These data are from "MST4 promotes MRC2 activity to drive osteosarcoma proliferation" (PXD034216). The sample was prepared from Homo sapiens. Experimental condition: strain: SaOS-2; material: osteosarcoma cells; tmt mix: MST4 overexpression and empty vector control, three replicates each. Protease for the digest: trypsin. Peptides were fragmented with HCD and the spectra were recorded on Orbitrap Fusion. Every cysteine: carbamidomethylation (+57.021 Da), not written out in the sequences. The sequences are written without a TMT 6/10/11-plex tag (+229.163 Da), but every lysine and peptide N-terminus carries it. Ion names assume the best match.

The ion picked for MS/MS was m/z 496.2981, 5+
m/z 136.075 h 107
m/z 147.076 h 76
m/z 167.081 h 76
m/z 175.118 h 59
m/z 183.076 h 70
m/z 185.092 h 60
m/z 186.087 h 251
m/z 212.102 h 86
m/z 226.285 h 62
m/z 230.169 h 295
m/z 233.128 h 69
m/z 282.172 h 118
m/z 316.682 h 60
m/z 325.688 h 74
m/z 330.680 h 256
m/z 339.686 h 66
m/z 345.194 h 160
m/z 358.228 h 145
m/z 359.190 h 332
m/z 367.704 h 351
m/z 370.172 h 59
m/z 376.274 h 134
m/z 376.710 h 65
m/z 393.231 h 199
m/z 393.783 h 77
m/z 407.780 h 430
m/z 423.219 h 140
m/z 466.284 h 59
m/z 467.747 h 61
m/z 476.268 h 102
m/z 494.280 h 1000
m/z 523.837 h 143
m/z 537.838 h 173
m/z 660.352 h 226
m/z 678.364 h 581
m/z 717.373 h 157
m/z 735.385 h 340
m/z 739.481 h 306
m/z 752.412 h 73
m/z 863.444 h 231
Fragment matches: {"136.075": "imm. Y", "175.118": "y1", "230.169": "intact tag", "358.228": "b1", "407.780": "b3++", "537.838": "b5++", "739.481": "y6"}
Call: QVKPYVEEGLHPQIIIR - 0.90
Modifications: only the fixed ones | Precursor error: -1.2 ppm | Bond coverage: 5 of 16 | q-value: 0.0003 | Species: Homo sapiens | Neutral mass: 2476.454 Da